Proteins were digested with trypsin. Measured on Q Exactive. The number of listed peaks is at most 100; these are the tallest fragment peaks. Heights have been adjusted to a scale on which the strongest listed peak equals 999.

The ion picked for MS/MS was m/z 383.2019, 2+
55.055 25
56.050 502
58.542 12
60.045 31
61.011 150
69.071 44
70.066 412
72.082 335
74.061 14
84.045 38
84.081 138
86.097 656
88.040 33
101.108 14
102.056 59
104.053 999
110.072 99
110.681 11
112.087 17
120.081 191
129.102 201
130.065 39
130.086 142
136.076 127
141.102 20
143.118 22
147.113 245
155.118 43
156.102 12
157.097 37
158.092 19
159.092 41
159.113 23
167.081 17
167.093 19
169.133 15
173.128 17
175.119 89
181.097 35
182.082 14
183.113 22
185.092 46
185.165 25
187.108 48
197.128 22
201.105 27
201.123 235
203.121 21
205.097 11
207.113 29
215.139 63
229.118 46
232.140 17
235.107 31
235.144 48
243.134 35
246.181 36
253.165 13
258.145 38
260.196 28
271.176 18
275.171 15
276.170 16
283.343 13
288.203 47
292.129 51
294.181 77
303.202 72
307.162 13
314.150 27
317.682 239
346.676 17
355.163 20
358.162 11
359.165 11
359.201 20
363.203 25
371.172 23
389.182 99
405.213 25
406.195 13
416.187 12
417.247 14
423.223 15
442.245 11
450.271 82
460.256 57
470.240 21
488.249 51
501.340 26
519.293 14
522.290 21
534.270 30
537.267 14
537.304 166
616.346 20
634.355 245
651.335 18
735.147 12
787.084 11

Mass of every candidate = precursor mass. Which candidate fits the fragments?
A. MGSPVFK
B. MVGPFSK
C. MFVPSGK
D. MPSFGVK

Candidate D: MPSFGVK. Number of matched b and y ions: 4 for A, 3 for B, 3 for C and 7 for D.

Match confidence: 99%
Interpreted peaks:
| m/z | ion |
|---|---|
| 60.045 | imm. S |
| 70.066 | imm. P |
| 72.082 | imm. V |
| 84.081 | imm. K-NH3 |
| 101.108 | imm. K |
| 104.053 | imm. M |
| 120.081 | imm. F |
| 129.102 | y(1)-H2O |
| 130.086 | y(1)-NH3 |
| 147.113 | y(1) |
| 157.097 | internal GV |
| 167.081 | internal PS-H2O |
| 185.092 | internal PS |
| 201.105 | a(2) |
| 205.097 | internal FG |
| 207.113 | internal SF-CO |
| 235.107 | internal SF |
| 246.181 | y(2) |
| 292.129 | internal SFG |
| 303.202 | y(3) |
| 317.682 | y(6)++ |
| 389.182 | internal PSFG |
| 450.271 | y(4) |
| 488.249 | internal PSFGV |
| 519.293 | y(5)-H2O |
| 537.304 | y(5) |
| 616.346 | y(6)-H2O |
| 634.355 | y(6) |